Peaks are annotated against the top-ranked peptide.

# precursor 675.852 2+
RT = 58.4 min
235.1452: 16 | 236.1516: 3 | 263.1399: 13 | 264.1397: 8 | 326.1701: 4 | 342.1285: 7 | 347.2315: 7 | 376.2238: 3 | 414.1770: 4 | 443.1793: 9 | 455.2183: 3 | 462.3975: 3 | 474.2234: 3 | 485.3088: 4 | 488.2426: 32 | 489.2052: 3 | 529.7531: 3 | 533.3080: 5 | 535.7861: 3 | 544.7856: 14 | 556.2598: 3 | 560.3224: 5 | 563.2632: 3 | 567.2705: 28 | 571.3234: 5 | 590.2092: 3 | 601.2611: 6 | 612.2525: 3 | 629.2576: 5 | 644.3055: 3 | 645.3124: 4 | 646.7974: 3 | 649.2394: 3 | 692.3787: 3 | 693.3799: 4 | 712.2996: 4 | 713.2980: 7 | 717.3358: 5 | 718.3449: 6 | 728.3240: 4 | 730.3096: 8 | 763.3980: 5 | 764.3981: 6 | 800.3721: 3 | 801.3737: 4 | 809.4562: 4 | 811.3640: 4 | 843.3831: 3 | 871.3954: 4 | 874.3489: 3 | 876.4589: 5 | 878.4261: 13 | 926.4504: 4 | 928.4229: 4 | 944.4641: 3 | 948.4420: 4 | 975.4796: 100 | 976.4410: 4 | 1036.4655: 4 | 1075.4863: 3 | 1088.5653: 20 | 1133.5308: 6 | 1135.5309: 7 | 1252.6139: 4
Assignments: y8+ 975.4796; y8++ 488.2426; y9+ 1088.5653; a2+ 235.1452; y9++ 544.7856; b2+ 263.1399; y7+ 878.4261; internal PDET 443.1793; internal PDETWT 730.3096; y3+ 347.2315; internal PDE 342.1285; y4+ 533.3080; internal PDETW 629.2576; y6+ 763.3980; internal LPD 326.1701; b3+ 376.2238; y9-H2O++ 535.7861
Leading candidate: VYLPDETWTVK
Estimated probability: 0.99
Modifications: none
Calculated monoisotopic mass: 1349.6867 Da
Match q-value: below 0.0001

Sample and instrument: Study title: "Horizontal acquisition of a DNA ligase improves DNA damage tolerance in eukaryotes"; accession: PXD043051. The biological material was derived from Adineta vaga. Conditions of this sample: material: whole animal soluble protein extract. The sample was digested using trypsin. Instrument of acquisition: timsTOF Pro.